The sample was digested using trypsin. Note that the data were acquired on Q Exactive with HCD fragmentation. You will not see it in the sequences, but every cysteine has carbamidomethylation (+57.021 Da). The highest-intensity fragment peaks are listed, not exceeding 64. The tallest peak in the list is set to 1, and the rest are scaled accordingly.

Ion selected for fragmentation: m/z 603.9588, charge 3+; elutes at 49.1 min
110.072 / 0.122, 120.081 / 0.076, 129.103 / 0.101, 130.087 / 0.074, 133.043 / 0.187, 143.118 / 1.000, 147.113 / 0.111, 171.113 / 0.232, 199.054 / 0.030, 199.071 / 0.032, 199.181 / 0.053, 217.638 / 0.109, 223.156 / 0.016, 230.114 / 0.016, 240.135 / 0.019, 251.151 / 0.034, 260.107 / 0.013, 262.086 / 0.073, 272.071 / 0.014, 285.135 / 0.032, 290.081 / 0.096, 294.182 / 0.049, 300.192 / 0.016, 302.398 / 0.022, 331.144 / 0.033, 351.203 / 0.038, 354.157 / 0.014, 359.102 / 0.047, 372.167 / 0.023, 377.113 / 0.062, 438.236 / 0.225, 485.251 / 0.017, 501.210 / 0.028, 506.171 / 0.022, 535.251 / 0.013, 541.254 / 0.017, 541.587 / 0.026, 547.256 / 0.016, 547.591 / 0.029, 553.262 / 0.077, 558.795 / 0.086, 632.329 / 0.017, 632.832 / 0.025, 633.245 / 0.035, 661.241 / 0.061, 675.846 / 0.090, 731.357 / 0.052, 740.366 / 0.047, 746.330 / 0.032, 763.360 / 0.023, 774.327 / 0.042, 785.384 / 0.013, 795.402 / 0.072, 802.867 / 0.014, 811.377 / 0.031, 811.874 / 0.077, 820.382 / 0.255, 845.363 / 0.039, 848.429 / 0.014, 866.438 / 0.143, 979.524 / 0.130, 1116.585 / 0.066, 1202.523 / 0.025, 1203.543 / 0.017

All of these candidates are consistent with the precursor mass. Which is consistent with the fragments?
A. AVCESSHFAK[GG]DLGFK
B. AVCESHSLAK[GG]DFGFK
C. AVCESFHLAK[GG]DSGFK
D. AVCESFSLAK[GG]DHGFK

Option C: AVCESFHLAK[GG]DSGFK.

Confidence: 99%
Labelled peaks:
  147.113 y1
  294.182 y2
  351.203 y3
  438.236 y4
  553.262 y5
  795.402 y6
  866.438 y7
  979.524 y8
  1116.585 y9
  558.795 y9++
  632.329 y10++
  675.846 y11++
  740.366 y12++
  820.382 y13++
  547.256 y13+++
  171.113 b2
  331.144 b3
  129.103 y1-H2O
  130.087 y1-NH3
  535.251 y5-H2O
  848.429 y7-H2O
  731.357 y12-H2O++
  811.377 y13-H2O++
  811.874 y13-NH3++
  143.118 a2
  223.156 internal HL-CO
  251.151 internal HL
  260.107 internal VC
  262.086 internal CE-CO
  272.071 internal CE-H2O
  285.135 internal FH
  290.081 internal CE
  354.157 internal SFH-H2O
  359.102 internal CES-H2O
  372.167 internal SFH
  377.113 internal CES
  485.251 internal SFHL
  501.210 internal ESFH
  110.072 imm(H)
  120.081 imm(F)
  133.043 imm(C(cam))
  547.591 y13+++ isotope
  632.832 y10++ isotope